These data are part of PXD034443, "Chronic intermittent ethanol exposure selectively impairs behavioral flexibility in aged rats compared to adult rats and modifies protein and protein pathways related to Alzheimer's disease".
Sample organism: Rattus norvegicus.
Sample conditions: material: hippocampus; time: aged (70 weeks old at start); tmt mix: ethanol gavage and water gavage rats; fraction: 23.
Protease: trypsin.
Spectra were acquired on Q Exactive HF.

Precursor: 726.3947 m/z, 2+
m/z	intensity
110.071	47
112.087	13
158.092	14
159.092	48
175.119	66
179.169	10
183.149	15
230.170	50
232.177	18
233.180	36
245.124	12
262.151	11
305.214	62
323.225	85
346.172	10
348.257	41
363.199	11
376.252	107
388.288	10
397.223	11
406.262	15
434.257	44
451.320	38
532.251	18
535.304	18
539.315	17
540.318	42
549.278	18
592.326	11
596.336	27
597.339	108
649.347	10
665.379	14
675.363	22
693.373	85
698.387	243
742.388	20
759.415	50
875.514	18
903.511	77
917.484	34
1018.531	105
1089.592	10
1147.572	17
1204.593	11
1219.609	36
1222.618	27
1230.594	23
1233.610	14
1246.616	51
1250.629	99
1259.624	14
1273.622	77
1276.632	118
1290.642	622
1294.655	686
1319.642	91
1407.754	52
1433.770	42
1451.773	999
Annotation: p+ (1451.773), y9+ (1018.531), b4+ (693.373), b6+ (903.511), y1+ (175.119), whole tag (305.214), y6+ (759.415), Imm-W (159.092), b1+ (434.257), y8+ (917.484), b4-H2O+ (675.363), y6-NH3+ (742.388), b2+ (535.304), y4+ (549.278), a6+ (875.514), y4-NH3+ (532.251), a1+ (406.262), y1-NH3+ (158.092), a4+ (665.379), Imm-R-NH3 (112.087), y2-NH3+ (245.124), y3+ (363.199), y2+ (262.151), b3+ (592.326), y3-NH3+ (346.172), b7+ (1089.592)
ID: (+304.21)-ETGTPIWTSR (prob. 90%)
Monoisotopic mass: 1450.7741 Da | Error: +0.5 ppm | Intensity explained: 38% | Organism: Rattus norvegicus | Residues whose order the peaks leave open: P5-I6